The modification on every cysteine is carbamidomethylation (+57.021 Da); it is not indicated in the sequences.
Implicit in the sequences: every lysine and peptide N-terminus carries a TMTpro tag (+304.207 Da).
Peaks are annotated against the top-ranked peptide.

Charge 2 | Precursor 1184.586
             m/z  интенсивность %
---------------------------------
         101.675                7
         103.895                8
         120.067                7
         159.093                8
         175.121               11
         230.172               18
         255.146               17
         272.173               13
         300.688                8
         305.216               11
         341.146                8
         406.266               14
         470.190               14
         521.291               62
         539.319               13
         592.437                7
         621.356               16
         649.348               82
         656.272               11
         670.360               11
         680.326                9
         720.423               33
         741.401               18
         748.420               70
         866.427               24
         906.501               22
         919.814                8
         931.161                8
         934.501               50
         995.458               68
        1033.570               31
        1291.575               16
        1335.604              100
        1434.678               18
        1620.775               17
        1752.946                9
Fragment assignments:
y1	175.121
y2	272.173
y6	680.326
y7	866.427
y8	995.458
y11	1335.604
y12	1434.678
y13	1620.775
b1	406.266
b2	521.291
b3	649.348
b4	748.420
b5	934.501
b6	1033.570
y2-17	255.146
a3	621.356
a4	720.423
a5	906.501
internal PQD	341.146
internal PQDE	470.190
internal PQDEW	656.272
immonium W	159.093
tag ion	305.216
Peptide matches:
1. TDQVWVPQDEWSGYTPR 99%
Chemical formula: C101[13C]7H155N25[15N]2O33
Matched intensity: 84%
Bond coverage: 11 of 16
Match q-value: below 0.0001
Species: Mus musculus
Precursor neutral mass: 2367.157 Da

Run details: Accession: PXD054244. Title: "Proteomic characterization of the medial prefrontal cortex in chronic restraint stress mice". Origin (species): Mus musculus. Sample details: material: medial prefrontal cortex. Protease for the digest: trypsin. Mass spectrometer: Orbitrap Fusion Lumos.